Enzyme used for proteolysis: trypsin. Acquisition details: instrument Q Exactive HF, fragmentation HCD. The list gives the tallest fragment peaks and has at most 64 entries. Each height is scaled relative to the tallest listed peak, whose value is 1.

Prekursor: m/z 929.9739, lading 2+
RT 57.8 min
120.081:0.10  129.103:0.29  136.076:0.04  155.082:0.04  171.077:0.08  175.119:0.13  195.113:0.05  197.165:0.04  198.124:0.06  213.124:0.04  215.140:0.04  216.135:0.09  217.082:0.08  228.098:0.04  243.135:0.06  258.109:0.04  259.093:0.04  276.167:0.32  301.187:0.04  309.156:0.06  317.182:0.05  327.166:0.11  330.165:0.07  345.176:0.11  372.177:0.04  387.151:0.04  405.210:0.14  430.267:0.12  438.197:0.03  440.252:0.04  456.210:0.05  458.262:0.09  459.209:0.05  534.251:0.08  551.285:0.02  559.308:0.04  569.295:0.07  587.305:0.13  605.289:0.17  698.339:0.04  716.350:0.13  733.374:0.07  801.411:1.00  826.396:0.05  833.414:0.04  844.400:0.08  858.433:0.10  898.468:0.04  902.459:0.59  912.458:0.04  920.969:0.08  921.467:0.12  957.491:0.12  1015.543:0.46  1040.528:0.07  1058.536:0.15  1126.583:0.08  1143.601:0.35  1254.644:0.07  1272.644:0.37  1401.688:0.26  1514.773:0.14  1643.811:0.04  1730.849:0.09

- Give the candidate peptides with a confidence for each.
  KSELEEQLTPVAEETR 99%

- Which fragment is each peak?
  175.119 [y1], 198.124 [b2-H2O], 215.140 [internal LT], 216.135 [b2], 217.082 [internal SE], 243.135 [internal EL], 258.109 [internal EQ], 259.093 [internal EE], 276.167 [y2], 317.182 [a3], 327.166 [b3-H2O], 330.165 [internal SEL], 345.176 [b3], 372.177 [internal ELE], 387.151 [internal EEQ], 405.210 [y3], 430.267 [a4], 440.252 [b4-H2O], 458.262 [b4], 459.209 [internal SELE], 534.251 [y4], 559.308 [a5], 569.295 [b5-H2O], 587.305 [b5], 605.289 [y5], 698.339 [b6-H2O], 716.350 [b6], 801.411 [y7], 826.396 [b7-H2O], 844.400 [b7], 902.459 [y8], 920.969 [parent-H2O++], 921.467 [parent-NH3++], 957.491 [b8], 1015.543 [y9], 1040.528 [b9-H2O], 1058.536 [b9], 1126.583 [y10-NH3], 1143.601 [y10], 1272.644 [y11], 1401.688 [y12], 1514.773 [y13], 1643.811 [y14], 1730.849 [y15]

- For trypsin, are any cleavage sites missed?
  1 found, after K1.

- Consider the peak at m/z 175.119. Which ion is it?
  The signal at m/z 175.119 corresponds to y1, namely the last residue (R), charge 1+.

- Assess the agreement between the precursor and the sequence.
  We calculate m/z 929.9733, so the error is +0.7 ppm.